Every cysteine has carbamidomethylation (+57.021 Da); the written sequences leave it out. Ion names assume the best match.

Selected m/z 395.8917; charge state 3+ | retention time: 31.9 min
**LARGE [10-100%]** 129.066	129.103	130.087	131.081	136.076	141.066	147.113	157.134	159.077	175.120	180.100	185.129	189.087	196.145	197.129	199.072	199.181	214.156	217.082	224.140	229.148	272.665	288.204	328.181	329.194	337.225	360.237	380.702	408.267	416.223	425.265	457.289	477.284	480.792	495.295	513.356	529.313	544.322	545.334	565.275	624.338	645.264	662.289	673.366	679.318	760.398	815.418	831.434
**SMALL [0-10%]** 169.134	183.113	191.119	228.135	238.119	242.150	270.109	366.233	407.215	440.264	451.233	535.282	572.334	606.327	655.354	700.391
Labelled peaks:
147.11  y1+ +K
360.24  y3+ +GR
457.29  y4+ +P
229.15  y4++
544.32  y5+ +S
272.67  y5++
673.37  y6+ +E
760.40  y7+ +S
380.70  y7++
831.43  y8+ +A
416.22  y8++
242.15  b2+ +QL
129.10  y1-H2O+
130.09  y1-NH3+
440.26  y4-NH3+
655.35  y6-H2O+
328.18  y6-H2O++
407.22  y8-H2O++
224.14  b2-H2O+
337.23  b3-H2O+
495.30  b5-H2O+
624.34  b6-H2O+
214.16  a2+
131.08  int AS-CO
141.07  int AS-H2O
157.13  int IA-CO
159.08  int AS
185.13  int IA
189.09  int SE-CO
199.07  int SE-H2O
217.08  int SE
Putative peptide: QLIASESPGRK - 99%
Calculated mass: 1184.6513 Da
Precursor mass error: +1.6 ppm
Intensity explained: 59%
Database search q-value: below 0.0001
Protein: Peptidoglycan recognition protein (Q9XTN0)
Location: 165-175
Taxon: Bombyx mori
Stretches of unproven order: Q1-L2, G9-R10

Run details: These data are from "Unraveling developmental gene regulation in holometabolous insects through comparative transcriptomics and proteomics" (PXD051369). The sample was taken from Bombyx mori. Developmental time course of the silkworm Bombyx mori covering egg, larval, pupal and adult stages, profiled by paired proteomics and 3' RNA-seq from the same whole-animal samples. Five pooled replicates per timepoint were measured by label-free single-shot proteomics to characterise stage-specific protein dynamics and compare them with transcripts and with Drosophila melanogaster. Conditions of this sample: material: whole animal; time: pupa, day 3 post-pupation; stage: pupa. Protease used: trypsin. Instrument used: Orbitrap Exploris 480. Fragmentation used: HCD.